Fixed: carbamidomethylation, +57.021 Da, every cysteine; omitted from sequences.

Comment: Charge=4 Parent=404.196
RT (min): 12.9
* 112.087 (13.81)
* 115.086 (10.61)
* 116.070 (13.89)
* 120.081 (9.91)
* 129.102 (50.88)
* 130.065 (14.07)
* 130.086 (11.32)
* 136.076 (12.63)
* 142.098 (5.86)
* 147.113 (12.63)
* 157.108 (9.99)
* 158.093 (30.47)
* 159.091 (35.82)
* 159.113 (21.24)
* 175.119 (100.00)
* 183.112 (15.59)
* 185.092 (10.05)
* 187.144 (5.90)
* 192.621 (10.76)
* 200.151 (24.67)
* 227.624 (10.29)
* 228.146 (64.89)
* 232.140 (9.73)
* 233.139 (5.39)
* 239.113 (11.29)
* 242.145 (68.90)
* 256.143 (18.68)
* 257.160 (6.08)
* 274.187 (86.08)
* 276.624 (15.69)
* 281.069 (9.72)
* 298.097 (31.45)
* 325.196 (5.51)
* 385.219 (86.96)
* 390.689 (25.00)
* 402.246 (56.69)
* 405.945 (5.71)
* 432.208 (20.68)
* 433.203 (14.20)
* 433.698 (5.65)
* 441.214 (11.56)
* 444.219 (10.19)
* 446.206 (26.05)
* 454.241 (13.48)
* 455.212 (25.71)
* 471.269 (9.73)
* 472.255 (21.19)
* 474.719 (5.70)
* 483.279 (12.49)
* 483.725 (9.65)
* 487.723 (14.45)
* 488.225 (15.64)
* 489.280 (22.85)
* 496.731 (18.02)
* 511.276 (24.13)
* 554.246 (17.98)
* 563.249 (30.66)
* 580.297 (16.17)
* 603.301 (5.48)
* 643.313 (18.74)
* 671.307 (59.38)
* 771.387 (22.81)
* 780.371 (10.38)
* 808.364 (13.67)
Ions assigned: 112.087 [immonium R-NH3] | 157.108 [y1-H2O] | 158.093 [a2] | 159.091 [immonium W] | 175.119 [y1] | 239.113 [internal HT] | 257.160 [y2-NH3] | 274.187 [y2] | 385.219 [y3-NH3] | 390.689 [b7^2] | 402.246 [y3] | 446.206 [y8^2] | 471.269 [y4-H2O] | 472.255 [y4-NH3] | 487.723 [y9-H2O^2] | 488.225 [y9-NH3^2] | 489.280 [y4] | 496.731 [y9^2] | 554.246 [b10-H2O^2] | 563.249 [b10^2] | 780.371 [b7]
What it could be: {"NALWHTGDTESQVR": "99%"}
Monoisotopic mass: 1612.7594 Da
Explained intensity: 46%
Backbone bonds with an ion: 7 of 13
Protein match: Cartilage oligomeric matrix protein (COMP, P49747)
Protein positions: 652-665
Taxon: Homo sapiens
Measured neutral mass: 1612.755 Da

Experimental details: The sample comes from Homo sapiens. Sample conditions: material: aortic valve leaflet; extract: 4 M guanidine hydrochloride extract (core matrisome), deglycosylated. Proteins were proteolysed with trypsin. The spectra come from Q Exactive HF, and fragmentation was by HCD.